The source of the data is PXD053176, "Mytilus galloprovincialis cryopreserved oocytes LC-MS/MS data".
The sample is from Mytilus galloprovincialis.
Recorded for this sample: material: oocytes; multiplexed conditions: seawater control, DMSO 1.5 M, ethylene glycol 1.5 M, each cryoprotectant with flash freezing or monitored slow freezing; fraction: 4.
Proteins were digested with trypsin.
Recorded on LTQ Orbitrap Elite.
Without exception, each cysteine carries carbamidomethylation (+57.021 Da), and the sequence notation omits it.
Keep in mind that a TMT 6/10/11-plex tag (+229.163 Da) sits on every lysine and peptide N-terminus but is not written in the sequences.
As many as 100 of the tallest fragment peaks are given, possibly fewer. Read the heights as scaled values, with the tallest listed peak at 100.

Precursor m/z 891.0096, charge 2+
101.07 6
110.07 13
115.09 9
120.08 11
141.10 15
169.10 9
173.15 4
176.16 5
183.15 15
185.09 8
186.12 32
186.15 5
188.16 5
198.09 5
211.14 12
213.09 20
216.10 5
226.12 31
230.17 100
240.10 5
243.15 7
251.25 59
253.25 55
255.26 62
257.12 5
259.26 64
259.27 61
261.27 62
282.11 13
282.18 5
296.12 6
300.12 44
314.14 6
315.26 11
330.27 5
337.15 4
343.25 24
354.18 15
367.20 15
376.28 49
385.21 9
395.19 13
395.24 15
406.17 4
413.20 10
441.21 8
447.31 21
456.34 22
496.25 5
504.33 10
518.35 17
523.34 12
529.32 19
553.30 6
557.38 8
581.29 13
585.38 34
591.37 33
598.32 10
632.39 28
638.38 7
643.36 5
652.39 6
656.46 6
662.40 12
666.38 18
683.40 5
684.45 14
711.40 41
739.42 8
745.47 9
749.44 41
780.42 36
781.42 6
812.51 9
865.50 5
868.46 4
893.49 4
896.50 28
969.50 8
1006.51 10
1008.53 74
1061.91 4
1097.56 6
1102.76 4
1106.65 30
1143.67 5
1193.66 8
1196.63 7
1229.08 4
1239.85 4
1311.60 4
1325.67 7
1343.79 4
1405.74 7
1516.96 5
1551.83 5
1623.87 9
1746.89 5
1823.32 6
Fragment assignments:
- 101.07: immonium Q
- 120.08: immonium F
- 230.17: cleaved tag
- 315.26: a1
- 343.25: b1
- 376.28: y1
- 456.34: b2
- 523.34: y2
- 557.38: a3
- 585.38: b3
- 652.39: y3
- 656.46: a4
- 684.45: b4
- 739.42: y4
- 812.51: b5
- 868.46: y5
- 969.50: y6
- 1097.56: y7
- 1196.63: y8
- 1325.67: y9
- 1405.74: b10
Peptide: LLEVQTESEFK
Probability correct: 0.90
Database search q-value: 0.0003